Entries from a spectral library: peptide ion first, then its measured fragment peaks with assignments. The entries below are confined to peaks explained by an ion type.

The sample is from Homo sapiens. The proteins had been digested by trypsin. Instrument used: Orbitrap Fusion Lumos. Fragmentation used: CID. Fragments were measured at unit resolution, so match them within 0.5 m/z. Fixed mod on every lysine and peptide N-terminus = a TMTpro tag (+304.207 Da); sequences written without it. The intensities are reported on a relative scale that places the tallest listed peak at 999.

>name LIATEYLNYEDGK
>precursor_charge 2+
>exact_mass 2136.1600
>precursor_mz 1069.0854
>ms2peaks
1629.81: 999 [b11], 508.42: 923 [y2], 1029.55: 885 [y6], 995.52: 754 [b6], 1060.22: 754 [precursor-H2O++], 1719.83: 666 [y12], 1606.72: 632 [y11], 1108.71: 601 [b7], 1305.62: 596 [y8], 1142.56: 566 [y7]
418.33: 539 [b1], 1630.84: 509 [b11 13C], 832.54: 499 [b5], 1385.77: 442 [b9], 1535.71: 435 [y10], 1030.39: 433 [y6 13C], 1720.78: 402 [y12 13C], 451.32: 379 [y1], 531.45: 373 [b2], 752.47: 370 [y4]
1306.66: 353 [y8 13C], 1222.69: 345 [b8], 1607.73: 344 [y11 13C], 915.56: 340 [y5], 623.40: 333 [y3], 1386.92: 313 [b9 13C], 996.43: 312 [b6 13C], 1514.86: 290 [b10]
Est. probability: 0.99

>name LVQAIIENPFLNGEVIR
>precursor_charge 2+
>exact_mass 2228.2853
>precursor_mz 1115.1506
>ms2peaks
829.63: 999 [b5], 1713.95: 990 [b13], 716.54: 888 [b4], 1400.82: 857 [y12], 1044.64: 784 [y9], 1158.69: 740 [y10], 517.42: 695 [b2], 418.38: 652 [b1], 942.65: 636 [b6], 1287.74: 622 [y11]
1071.70: 565 [b7], 645.49: 561 [b3], 1185.73: 547 [b8], 943.68: 479 [b6 13C], 717.50: 397 [b4 13C], 1714.93: 363 [b13 13C], 1584.88: 284 [y14], 646.50: 282 [b3 13C], 1513.84: 277 [y13], 1712.96: 248 [y15]
390.37: 225 [a1], 687.43: 190 [y6], 801.57: 189 [a5], 800.52: 175 [y7]
Est. probability: 0.99